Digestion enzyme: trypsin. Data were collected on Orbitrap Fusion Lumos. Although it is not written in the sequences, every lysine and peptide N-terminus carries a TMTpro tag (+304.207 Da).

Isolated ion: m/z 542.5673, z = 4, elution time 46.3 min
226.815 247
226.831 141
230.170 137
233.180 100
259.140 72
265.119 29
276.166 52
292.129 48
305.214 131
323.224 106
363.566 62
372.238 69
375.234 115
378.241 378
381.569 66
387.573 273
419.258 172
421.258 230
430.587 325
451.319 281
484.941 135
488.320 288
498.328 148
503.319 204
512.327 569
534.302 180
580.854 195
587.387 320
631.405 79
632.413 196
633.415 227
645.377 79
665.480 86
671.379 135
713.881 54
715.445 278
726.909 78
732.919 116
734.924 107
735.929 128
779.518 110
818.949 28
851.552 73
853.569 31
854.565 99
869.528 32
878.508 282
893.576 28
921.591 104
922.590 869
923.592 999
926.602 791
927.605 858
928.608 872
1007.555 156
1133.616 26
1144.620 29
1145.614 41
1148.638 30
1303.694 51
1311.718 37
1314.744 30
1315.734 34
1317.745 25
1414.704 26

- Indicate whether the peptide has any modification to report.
  No.

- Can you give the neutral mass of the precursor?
  M = (m/z − 1.00728) × 4 = 2166.240 Da.

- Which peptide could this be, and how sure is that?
  KQGTHEYQVLVTR (99%)

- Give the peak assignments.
  259.140 = y2-NH3 | 276.166 = y2 | 305.214 = cleaved tag | 375.234 = y3 | 387.573 = b5 3+ | 430.587 = b6 3+ | 484.941 = b7 3+ | 488.320 = y4 | 503.319 = b4-H2O 2+ | 512.327 = b4 2+ | 580.854 = b5 2+ | 587.387 = y5 | 645.377 = b6 2+ | 715.445 = y6 | 726.909 = b7 2+ | 878.508 = y7 | 922.590 = b3 | 923.592 = b3 M+1 | 1007.555 = y8 | 1144.620 = y9 | 1145.614 = y9 M+1

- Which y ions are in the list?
  y2, y3, y4, y5, y6, y7, y8 and y9.

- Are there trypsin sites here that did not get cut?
  Count: 1. Location: after K1.